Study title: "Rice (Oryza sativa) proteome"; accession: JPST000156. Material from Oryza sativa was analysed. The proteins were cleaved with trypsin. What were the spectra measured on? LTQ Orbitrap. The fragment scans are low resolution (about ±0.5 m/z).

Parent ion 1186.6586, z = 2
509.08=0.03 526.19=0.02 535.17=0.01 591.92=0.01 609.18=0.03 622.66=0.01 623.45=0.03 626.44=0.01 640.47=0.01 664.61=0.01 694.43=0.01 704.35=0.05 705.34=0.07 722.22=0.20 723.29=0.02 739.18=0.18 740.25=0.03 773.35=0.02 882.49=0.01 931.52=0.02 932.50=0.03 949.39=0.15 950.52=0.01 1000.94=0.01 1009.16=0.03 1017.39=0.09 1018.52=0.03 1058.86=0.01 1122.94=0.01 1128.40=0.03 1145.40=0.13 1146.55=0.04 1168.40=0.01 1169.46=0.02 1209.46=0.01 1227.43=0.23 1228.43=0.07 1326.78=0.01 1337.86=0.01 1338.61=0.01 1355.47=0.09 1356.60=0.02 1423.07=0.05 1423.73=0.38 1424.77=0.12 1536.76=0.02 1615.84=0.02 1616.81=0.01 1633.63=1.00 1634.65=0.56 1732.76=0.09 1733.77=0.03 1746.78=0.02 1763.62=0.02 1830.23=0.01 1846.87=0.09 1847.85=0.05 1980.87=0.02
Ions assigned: 509.08 [b_6-NH3]; 609.18 [y_6-NH3]; 722.22 [b_8-NH3]; 723.29 [b_8-NH3 M+1]; 739.18 [b_8]; 740.25 [b_8 M+1]; 773.35 [y_7]; 932.50 [b_10-NH3]; 949.39 [b_10]; 950.52 [b_10 M+1]; 1009.16 [y_19++]; 1017.39 [y_9]; 1018.52 [y_9 M+1]; 1128.40 [b_12-NH3]; 1145.40 [b_12]; 1146.55 [b_12 M+1]; 1227.43 [y_11]; 1228.43 [y_11 M+1]; 1355.47 [b_14]; 1356.60 [b_14 M+1]; 1423.73 [y_13]; 1424.77 [y_13 M+1]; 1536.76 [y_14]; 1633.63 [y_15]; 1634.65 [y_15 M+1]; 1732.76 [y_16]; 1733.77 [y_16 M+1]; 1746.78 [b_17]; 1846.87 [y_17]; 1847.85 [y_17 M+1]; 1980.87 [b_19]
Plausible peptides:
1) AGQVGINVPIPVPLPFFSFTGSK: 0.99
Elemental formula: C114H174N26O29
Theoretical neutral mass: 2371.2940 Da
Intensity explained: 89%
Termini: one end was not made by the enzyme
Order not fixed by the main ion series: A1-V4, G5-I6, P11-V12, P13-L14, P15-F16, S18-F19, T20-K23